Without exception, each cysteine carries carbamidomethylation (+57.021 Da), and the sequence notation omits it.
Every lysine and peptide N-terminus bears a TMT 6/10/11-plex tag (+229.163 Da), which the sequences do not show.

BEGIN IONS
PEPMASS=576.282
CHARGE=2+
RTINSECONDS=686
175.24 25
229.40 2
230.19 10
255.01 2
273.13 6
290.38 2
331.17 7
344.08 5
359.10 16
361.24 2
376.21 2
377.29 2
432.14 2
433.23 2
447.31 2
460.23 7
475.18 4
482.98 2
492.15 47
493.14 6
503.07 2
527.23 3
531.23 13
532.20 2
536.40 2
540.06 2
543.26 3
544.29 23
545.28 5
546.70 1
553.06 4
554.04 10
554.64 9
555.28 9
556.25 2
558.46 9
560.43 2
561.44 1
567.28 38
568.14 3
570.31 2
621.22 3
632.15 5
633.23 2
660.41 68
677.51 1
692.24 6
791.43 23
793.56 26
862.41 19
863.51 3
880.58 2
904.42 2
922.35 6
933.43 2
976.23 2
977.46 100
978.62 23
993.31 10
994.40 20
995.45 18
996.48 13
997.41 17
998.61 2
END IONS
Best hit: ETAEMADR
Certainty: very high, 99%
Close rivals: none
Modifications: only the fixed ones
Chemical formula: C43[13C]4H79N12[15N]O18S
Share of listed intensity explained: 67%
Bonds covered: 7 of 7
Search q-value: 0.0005
Fragment annotation:
175.24: y1
361.24: y3
492.15: y4
621.22: y5
692.24: y6
793.56: y7
359.10: b1
460.23: b2
531.23: b3
660.41: b4
791.43: b5
862.41: b6
977.46: b7
273.13: y2-NH3
344.08: y3-NH3
475.18: y4-NH3
331.17: a1
567.28: p-H2O²⁺
493.14: y4 iso1
532.20: b3 iso1
863.51: b6 iso1
978.62: b7 iso1

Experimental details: The study's record names Homo sapiens and Mus musculus. Sample details: material: hippocampus; tmt channels: Ubqln2 knockout and wild type littermates mixed; method: TMT10-plex SPS-MS3, Orbitrap Fusion; fraction: 4. Digested with trypsin. The fragments were produced by CID. Fragment m/z values are accurate only to about 0.5.